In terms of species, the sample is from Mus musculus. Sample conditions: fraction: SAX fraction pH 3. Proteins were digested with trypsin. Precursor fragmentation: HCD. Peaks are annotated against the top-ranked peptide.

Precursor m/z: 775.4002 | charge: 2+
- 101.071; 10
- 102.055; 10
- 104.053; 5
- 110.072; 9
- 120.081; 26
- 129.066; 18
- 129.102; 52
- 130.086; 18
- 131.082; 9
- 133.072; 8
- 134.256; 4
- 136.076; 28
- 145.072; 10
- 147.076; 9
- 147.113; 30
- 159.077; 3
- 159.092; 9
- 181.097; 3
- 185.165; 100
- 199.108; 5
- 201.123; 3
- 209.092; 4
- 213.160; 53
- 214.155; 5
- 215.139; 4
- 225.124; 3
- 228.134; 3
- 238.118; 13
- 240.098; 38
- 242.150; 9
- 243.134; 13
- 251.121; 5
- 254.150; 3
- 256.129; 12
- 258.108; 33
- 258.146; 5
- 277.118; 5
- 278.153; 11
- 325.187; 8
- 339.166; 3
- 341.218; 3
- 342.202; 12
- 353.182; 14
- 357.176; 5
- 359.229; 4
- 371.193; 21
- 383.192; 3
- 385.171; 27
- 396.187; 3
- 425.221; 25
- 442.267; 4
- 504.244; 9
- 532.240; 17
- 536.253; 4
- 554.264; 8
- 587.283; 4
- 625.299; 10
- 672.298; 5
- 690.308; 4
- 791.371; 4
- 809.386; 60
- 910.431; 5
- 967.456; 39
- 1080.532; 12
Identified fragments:
* 147.113 = y_1
* 278.153 = y_2
* 425.221 = y_3
* 554.264 = y_4
* 625.299 = y_5
* 809.386 = y_7
* 910.431 = y_8
* 967.456 = y_9
* 1080.532 = y_10
* 213.160 = b_2
* 342.202 = b_3
* 129.102 = y_1-H2O
* 130.086 = y_1-NH3
* 536.253 = y_4-H2O
* 791.371 = y_7-H2O
* 396.187 = y_7-H2O^2+
* 185.165 = a_2
* 131.082 = GT-CO internal
* 159.077 = GT internal
* 181.097 = TP-H2O internal
* 199.108 = TP internal
* 214.155 = QL-CO internal
* 215.139 = IE-CO internal
* 225.124 = IE-H2O internal
* 238.118 = GTP-H2O internal
* 240.098 = EQ-H2O internal
* 242.150 = QL internal
* 243.134 = IE internal
* 256.129 = GTP internal
* 258.108 = EQ internal
* 277.118 = EF internal
* 353.182 = IEQ-H2O internal
* 357.176 = TPSA internal
* 371.193 = IEQ internal
* 385.171 = PSAE internal
* 532.240 = PSAEF internal
* 101.071 = imm(Q)
* 102.055 = imm(E)
* 104.053 = imm(M)
* 120.081 = imm(F)
Match: VIEQLGTPSAEFMK (confidence 99%)
Molecular formula: C69H112N16O22S; Monoisotopic mass: 1548.7858 Da; Mass error: +0.0 ppm; Intensity explained: 82%; Bonds covered: 11 of 13; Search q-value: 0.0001; Protein match: Mitogen-activated protein kinase 9 (Mapk9, Q9WTU6); Measured neutral mass: 1548.786 Da; Order not fixed by the main ion series: V1-I2, P8-S9